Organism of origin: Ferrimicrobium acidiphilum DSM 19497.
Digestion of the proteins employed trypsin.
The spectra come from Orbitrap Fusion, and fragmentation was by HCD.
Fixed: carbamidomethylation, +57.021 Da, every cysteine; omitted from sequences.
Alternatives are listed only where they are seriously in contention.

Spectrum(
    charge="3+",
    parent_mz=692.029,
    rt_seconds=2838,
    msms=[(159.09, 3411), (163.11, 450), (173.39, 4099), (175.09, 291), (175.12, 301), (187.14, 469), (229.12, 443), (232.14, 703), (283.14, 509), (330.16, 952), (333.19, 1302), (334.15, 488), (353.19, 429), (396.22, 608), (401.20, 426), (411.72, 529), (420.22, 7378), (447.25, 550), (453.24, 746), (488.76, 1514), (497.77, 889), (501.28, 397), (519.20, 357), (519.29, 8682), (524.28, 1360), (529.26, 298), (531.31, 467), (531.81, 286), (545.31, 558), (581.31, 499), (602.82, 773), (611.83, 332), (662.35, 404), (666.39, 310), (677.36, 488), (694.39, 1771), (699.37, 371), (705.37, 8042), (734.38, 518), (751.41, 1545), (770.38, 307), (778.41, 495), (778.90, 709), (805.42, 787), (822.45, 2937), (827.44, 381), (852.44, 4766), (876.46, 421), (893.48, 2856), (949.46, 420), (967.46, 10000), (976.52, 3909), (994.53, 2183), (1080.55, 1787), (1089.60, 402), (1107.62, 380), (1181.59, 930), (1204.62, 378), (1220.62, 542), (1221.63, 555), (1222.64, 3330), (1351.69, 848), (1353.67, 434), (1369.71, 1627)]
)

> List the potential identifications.
1. APNLQGLGAATIDFWVSTGR: near certain

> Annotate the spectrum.
175.12: y1, 232.14: y2, 333.19: y3, 420.22: y4, 519.29: y5, 705.37: y6, 353.19: y6(2+), 852.44: y7, 967.46: y8, 1080.55: y9, 1181.59: y10, 283.14: b3, 396.22: b4, 524.28: b5, 581.31: b6, 694.39: b7, 751.41: b8, 822.45: b9, 893.48: b10, 994.53: b11, 1107.62: b12, 1222.64: b13, 1369.71: b14, 501.28: y5-H2O, 949.46: y8-H2O, 677.36: b7-NH3, 734.38: b8-NH3, 805.42: b9-NH3, 876.46: b10-NH3, 976.52: b11-H2O, 1089.60: b12-H2O, 666.39: a7, 229.12: int ID, 330.16: int TID, 334.15: int FW, 401.20: int ATID, 453.24: int PNLQ, 159.09: imm W

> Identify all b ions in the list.
b3, b4, b5, b6, b7, b8, b9, b10, b11, b12, b13 and b14.

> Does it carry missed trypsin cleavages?
None were missed.

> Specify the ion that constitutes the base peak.
For m/z 967.46, the assignment is y8: the last 8 residues (DFWVSTGR), charge 1+.